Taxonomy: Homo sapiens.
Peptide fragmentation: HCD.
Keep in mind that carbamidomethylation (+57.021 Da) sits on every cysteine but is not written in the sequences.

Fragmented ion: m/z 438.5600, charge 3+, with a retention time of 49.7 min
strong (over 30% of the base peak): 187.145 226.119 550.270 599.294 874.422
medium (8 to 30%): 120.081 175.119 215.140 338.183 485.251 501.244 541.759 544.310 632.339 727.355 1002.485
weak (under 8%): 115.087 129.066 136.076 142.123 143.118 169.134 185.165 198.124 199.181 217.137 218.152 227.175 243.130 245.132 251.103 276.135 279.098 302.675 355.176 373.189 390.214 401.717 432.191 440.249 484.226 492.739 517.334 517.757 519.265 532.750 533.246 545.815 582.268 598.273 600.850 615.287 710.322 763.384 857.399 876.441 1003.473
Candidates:
  TIPQFQNFYR 99%
Modified residues: none; Bonds covered: 8 of 9; Source protein: COMM domain-containing protein 6 (COMMD6, Q7Z4G1); Position in protein: 64-73; Precursor neutral mass: 1312.658 Da; Order taken from the database: T1-I2
Annotated peaks:
120.081 → F immonium
136.076 → Y immonium
175.119 → y1
187.145 → a2
198.124 → internal PQ-28
215.140 → b2
226.119 → internal PQ
243.130 → y3^2
276.135 → internal QF
338.183 → y2
373.189 → internal PQF
440.249 → b4
485.251 → y3
501.244 → internal PQFQ
541.759 → y8-17^2
550.270 → y8^2
582.268 → y4-17
599.294 → y4
615.287 → internal PQFQN
710.322 → y5-17
727.355 → y5
857.399 → y6-17
874.422 → y6
1002.485 → y7